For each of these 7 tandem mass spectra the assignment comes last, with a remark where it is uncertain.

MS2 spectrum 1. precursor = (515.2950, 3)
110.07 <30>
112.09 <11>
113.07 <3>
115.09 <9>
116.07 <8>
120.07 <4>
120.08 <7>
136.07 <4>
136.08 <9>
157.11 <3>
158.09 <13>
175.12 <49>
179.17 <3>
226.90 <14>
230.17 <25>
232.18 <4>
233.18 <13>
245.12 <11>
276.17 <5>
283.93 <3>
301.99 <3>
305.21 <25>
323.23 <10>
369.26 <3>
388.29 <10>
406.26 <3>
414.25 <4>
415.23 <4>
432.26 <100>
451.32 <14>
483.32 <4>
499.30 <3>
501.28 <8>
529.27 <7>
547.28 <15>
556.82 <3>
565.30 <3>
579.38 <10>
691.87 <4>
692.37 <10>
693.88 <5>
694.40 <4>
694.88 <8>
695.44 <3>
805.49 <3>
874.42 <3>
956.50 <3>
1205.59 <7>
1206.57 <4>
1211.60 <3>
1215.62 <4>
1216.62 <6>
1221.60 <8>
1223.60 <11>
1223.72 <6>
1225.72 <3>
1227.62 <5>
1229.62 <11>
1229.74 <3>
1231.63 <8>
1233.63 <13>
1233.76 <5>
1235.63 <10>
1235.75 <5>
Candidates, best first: {"[+304.2071]-EMK[+304.2071]N[+0.9840]GLSR": 0.95}
Marked peaks: Imm-R-NH3 at 112.09 | y1-H2O at 157.11 | y1-NH3 at 158.09 | y1 at 175.12 | y2-NH3 at 245.12 | cleaved tag at 305.21 | a1 at 406.26 | y4-H2O at 414.25 | y4-NH3 at 415.23 | y4 at 432.26 | b3++ at 499.30 | y5-H2O at 529.27 | y5 at 547.28 | b4++ at 556.82 | b2 at 565.30

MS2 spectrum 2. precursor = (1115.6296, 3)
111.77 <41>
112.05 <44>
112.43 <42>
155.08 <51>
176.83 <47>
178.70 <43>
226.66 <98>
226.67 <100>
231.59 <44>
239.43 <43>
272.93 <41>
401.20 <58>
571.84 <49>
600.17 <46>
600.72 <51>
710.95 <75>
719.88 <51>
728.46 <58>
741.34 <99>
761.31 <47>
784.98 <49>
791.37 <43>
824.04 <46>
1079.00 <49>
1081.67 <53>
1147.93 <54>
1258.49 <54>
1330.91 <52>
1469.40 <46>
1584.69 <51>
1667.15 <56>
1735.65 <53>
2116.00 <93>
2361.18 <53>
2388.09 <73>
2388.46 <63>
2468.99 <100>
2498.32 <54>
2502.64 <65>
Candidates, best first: {"[+304.2071]-ITK[+304.2071]LDQILLNGNNITMLVPGGEGPEV at M+1": 0.35, "[+304.2071]-ITK[+304.2071]LDQILLN[+0.9840]GNNITMLVPGGEGPEV": 0.20, "something unlisted": 0.45}
Marked peaks for the leading candidate: y4 at 401.20 | b7++ at 710.95 | y8 at 741.34 | b9++ at 824.04

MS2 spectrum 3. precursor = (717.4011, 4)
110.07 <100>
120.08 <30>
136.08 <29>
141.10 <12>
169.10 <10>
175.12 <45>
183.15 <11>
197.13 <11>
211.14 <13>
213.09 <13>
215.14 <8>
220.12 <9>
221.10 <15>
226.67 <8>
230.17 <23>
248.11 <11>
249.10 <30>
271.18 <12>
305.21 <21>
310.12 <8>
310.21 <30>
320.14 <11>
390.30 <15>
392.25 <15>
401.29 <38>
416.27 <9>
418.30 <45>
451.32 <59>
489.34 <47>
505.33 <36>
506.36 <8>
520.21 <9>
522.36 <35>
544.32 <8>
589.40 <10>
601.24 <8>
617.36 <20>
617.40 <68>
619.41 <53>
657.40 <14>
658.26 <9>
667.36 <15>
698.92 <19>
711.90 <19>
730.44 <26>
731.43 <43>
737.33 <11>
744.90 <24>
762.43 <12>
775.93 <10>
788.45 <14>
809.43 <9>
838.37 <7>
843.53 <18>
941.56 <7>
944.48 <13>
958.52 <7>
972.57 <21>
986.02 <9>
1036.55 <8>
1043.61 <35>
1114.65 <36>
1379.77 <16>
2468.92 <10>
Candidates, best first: {"[+304.2071]-SLPEPLMTYELHGDFIVPAK[+304.2071] at M+1": 0.90}
Marked peaks: Imm-H at 110.07 | Imm-F at 120.08 | Imm-Y at 136.08 | cleaved tag at 305.21 | int(HGD) at 310.12 | y3++ at 310.21 | b1 at 392.25 | y1 at 451.32 | b2 at 505.33 | y2 at 522.36 | y3 at 619.41 | b4 at 731.43 | b6 at 941.56 | b14++ at 944.48

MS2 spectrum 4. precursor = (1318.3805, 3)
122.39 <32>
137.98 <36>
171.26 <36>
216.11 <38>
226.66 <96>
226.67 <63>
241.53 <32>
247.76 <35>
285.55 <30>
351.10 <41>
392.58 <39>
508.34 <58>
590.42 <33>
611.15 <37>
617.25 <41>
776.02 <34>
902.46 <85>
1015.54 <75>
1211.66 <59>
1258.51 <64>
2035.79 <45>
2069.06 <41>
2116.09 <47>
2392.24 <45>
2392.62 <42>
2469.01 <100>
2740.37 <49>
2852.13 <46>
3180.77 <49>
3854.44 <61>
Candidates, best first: {"[+304.2071]-YSPYSIPVPVPDGSSLLTTALPSMAAAAGPLDGK[+304.2071] at M+1": 0.60, "something unlisted": 0.40}
Marked peaks: y2 at 508.34 | b5 at 902.46 | b6 at 1015.54 | b8 at 1211.66

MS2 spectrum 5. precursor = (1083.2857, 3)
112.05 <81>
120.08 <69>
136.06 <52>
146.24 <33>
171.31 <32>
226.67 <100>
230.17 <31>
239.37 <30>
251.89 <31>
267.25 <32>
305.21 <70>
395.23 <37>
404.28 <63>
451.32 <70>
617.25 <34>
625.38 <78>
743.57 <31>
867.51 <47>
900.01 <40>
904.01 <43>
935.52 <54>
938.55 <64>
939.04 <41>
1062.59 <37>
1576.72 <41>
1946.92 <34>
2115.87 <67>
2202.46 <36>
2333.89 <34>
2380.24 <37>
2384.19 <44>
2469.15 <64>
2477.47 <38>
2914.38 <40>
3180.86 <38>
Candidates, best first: {"[+304.2071]-VFPDK[+304.2071]EVM[+15.9949]LDAALALAAEISSK[+304.2071] at M+1": 0.90}
Marked peaks: Imm-F at 120.08 | cleaved tag at 305.21 | b1 at 404.28 | y1 at 451.32 | y3 at 625.38 | y5 at 867.51 | b11++ at 935.52 | y6 at 938.55

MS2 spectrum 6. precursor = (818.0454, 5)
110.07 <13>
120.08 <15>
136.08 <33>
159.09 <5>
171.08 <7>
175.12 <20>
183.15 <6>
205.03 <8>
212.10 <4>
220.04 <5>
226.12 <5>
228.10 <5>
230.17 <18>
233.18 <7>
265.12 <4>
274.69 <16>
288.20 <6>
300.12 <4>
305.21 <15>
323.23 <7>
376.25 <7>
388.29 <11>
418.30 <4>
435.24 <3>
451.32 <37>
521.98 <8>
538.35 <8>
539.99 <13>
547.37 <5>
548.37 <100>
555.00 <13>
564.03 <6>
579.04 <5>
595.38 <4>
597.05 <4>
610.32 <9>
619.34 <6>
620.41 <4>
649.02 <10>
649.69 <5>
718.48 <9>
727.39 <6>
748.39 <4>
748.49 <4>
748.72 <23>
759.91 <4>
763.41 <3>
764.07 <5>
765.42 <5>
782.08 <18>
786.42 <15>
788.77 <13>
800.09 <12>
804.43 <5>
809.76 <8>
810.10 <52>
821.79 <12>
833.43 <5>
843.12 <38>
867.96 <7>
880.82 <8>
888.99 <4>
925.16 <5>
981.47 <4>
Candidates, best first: {"[+304.2071]-ASM[+15.9949]ENQPHSK[+304.2071]PLPSDIAVIMYTSGSTGLPK[+304.2071] at M+1": 0.90}
Marked peaks: Imm-H at 110.07 | Imm-Y at 136.08 | int(QP) at 226.12 | int(YT) at 265.12 | y2++ at 274.69 | int(PSD) at 300.12 | cleaved tag at 305.21 | b1 at 376.25 | y1 at 451.32 | y2 at 548.37 | b3 at 610.32 | b12+++ at 649.02 | y4 at 718.48 | b15+++ at 748.72 | b16+++ at 786.42 | b17+++ at 810.10 | b18+++ at 843.12 | b10++ at 867.96 | b19+++ at 880.82 | b6 at 981.47

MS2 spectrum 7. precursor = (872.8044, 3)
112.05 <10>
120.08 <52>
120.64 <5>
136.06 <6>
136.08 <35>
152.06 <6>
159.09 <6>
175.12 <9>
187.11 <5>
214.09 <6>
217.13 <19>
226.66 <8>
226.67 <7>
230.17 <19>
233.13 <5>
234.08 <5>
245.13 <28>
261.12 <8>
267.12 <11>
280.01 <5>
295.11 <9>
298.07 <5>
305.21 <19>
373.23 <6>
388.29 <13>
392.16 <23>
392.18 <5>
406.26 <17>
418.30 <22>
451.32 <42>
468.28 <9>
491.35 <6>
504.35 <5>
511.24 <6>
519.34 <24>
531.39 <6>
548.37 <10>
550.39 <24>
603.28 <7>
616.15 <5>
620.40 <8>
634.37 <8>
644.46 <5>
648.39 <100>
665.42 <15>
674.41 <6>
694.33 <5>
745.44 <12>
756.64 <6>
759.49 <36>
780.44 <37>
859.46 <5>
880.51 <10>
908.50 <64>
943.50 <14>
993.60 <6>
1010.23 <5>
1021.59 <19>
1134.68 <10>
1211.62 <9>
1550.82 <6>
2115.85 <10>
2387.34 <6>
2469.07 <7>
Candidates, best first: {"[+304.2071]-TLEPYILPFM[+15.9949]FYN[+0.9840]DVK[+304.2071] at M+1": 0.90}
Marked peaks: Imm-F at 120.08 | Imm-Y at 136.08 | int(PF-CO) at 217.13 | int(PY-CO) at 233.13 | int(PF) at 245.13 | int(PY) at 261.12 | int(FM[+15.9949]-CO) at 267.12 | int(FM[+15.9949]) at 295.11 | cleaved tag at 305.21 | int(PFM[+15.9949]) at 392.16 | b1 at 406.26 | y1 at 451.32 | a2 at 491.35 | b2 at 519.34 | y2 at 550.39 | a3 at 620.40 | b3 at 648.39 | y3 at 665.42 | b4 at 745.44 | y4 at 780.44 | a5 at 880.51 | b5 at 908.50 | y5 at 943.50 | a6 at 993.60 | b6 at 1021.59 | b7 at 1134.68

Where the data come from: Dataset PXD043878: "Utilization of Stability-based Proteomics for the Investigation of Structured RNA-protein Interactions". Species: Homo sapiens. Experimental condition: strain: LNCaP; material: nuclear lysate. The sample was digested using trypsin. The fragmentation method was HCD, and the measurements were made on Orbitrap Exploris 480.